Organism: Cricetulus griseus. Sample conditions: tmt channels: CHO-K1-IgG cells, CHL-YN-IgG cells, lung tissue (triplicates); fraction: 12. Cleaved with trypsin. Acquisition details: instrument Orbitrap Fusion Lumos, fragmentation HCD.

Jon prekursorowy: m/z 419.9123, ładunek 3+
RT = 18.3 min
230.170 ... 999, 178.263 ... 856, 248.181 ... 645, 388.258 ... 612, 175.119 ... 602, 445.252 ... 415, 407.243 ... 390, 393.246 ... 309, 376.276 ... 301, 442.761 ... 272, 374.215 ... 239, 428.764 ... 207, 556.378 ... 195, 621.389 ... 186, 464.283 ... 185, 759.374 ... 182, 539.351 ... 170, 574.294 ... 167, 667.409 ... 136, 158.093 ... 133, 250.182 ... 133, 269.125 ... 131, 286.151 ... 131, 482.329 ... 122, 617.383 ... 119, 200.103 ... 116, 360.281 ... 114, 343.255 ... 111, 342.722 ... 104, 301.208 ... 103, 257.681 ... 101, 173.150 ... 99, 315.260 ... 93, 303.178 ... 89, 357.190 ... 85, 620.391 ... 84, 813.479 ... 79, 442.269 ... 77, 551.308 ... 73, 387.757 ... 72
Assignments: [(175.12, "y1 +R"), (303.18, "y2 +Q"), (374.22, "y3 +A"), (445.25, "y4 +A"), (574.29, "y5 +E"), (759.37, "y7 +GQ"), (343.26, "b1 +[TMT6plex]-L"), (250.18, "b2^2 +R"), (556.38, "b3 +G"), (342.72, "b4^2 +Q"), (813.48, "b5 +E"), (407.24, "b5^2"), (442.76, "b6^2 +A"), (158.09, "y1-17"), (286.15, "y2-17"), (357.19, "y3-17"), (482.33, "b2-17"), (539.35, "b3-17"), (667.41, "b4-17"), (315.26, "a1"), (200.10, "int AQ"), (230.17, "whole tag")]
Leading candidate: [TMT6plex]-LRGQEAAQR 99%
PTMs: a TMT 6/10/11-plex tag on the N-terminus
Elemental formula: C49[13C]4H93N18[15N]O16
Matched intensity: 54%
Bond coverage: 8 of 8
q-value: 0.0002